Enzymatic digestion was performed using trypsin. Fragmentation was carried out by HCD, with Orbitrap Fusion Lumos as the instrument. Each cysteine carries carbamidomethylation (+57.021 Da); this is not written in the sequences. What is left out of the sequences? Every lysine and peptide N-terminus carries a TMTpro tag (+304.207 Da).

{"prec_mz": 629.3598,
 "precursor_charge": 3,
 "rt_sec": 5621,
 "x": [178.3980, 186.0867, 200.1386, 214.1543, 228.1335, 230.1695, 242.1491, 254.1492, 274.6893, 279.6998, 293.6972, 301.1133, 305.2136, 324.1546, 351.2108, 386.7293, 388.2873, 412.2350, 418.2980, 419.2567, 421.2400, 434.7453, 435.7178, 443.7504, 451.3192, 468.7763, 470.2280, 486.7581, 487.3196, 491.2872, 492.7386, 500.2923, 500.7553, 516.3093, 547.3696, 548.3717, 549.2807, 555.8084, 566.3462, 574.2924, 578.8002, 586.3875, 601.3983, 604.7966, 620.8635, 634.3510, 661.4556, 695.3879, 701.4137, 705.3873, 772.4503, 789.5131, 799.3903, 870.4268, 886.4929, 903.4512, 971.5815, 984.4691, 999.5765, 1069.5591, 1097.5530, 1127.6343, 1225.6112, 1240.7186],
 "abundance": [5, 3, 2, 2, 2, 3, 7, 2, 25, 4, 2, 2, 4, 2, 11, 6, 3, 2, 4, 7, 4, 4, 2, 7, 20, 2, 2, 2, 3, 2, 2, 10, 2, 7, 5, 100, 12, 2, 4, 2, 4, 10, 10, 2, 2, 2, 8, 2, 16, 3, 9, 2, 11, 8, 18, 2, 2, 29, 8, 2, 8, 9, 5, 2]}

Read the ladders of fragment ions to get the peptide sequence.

With a charge of 3+, the precursor at m/z 629.3598 amounts to 1885.058 Da as a neutral molecule.

y ladder, starting at 19.018 for water plus a proton, read from the C-terminus:
y1 451.3192: +432.3014 = K(+304.21)
y2 548.3717: +97.0525 = P
y3 661.4556: +113.0839 = L/I
y4 789.5131: +128.0575 = Q
Last y -> MH+ (whole peptide): 1096.55 = unidentified residues

b series, read from the N-terminus, beginning at a proton (1.007):
b1 418.2980: +417.2907 = L/I with the terminal +304.21
b(n) 799.3903: +381.0923 = unidentified residues
b(n) 870.4268: +71.0365 = A
b(n) 984.4691: +114.0423 = N
b(n) 1097.5530: +113.0839 = L/I
b(n) 1225.6112: +128.0582 = Q
From the last b ion to the whole peptide (MH+, less water): 642.44 = unidentified residues

Reading, N- to C-terminus: L[381.0923 Da]ANLQLPK (unresolved stretches are given as masses). Leu and Ile weigh the same, so both are written L.

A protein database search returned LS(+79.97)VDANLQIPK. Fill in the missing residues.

Gap 381.0923 -> S(+79.97)VD (381.094)
Whole peptide: calculated 1885.057 Da, measured 1885.058.

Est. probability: 99%
Interpreted peaks: 186.0867 = AN internal | 200.1386 = NL-CO internal | 214.1543 = LQ-CO internal | 228.1335 = NL internal | 242.1491 = LQ internal | 274.6893 = y2++ | 301.1133 = DAN internal | 305.2136 = whole tag | 418.2980 = b1+ | 451.3192 = y1+ | 487.3196 = b2-H3PO4+ | 548.3717 = y2+ | 586.3875 = b3-H3PO4+ | 661.4556 = y3+ | 701.4137 = b4-H3PO4+ | 772.4503 = b5-H3PO4+ | 789.5131 = y4+ | 799.3903 = b4+ | 870.4268 = b5+ | 886.4929 = b6-H3PO4+ | 984.4691 = b6+ | 999.5765 = b7-H3PO4+ | 1069.5591 = a7+ | 1097.5530 = b7+ | 1127.6343 = b8-H3PO4+ | 1225.6112 = b8+ | 1240.7186 = b9-H3PO4+